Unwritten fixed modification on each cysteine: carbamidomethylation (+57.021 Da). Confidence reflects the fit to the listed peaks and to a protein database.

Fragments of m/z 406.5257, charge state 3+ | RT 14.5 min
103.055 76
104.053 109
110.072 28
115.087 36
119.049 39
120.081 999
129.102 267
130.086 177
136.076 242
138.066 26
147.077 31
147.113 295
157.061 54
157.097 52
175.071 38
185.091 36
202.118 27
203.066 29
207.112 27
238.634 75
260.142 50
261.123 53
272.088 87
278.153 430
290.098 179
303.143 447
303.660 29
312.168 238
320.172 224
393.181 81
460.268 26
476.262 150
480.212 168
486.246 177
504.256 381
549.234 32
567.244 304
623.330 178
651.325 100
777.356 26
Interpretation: YRPSFSSDMK
Match probability: 0.99
Lower-ranked matches: none
Chemical formula: C53H80N14O17S; Monoisotopic mass: 1216.5547 Da; Intensity explained: 89%; Source protein: Liver carboxylesterase 1 (CES1, P23141); Position in protein: 451-460; Organism: Homo sapiens; Measured neutral mass: 1216.555 Da
Fragment annotation: {"104.053": "imm. M", "120.081": "imm. F", "129.102": "y1-H2O", "130.086": "y1-NH3", "136.076": "imm. Y", "147.077": "internal SS-CO", "147.113": "y1", "157.061": "internal SS-H2O", "157.097": "internal PS-CO", "175.071": "internal SS", "185.091": "internal PS", "203.066": "internal SD", "260.142": "y2-H2O", "261.123": "y2-NH3", "272.088": "internal SSD-H2O", "278.153": "y2", "290.098": "internal SSD", "303.143": "b2-NH3", "320.172": "b2", "393.181": "y3", "476.262": "a4", "480.212": "y4", "486.246": "b4-H2O", "504.256": "b4", "549.234": "y5-H2O", "567.244": "y5", "623.330": "a5", "651.325": "b5"}

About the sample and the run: Sampled organism(s): Homo sapiens. Conditions of this sample: method: Q Exactive, LC-MS/MS. Ions fragmented via HCD.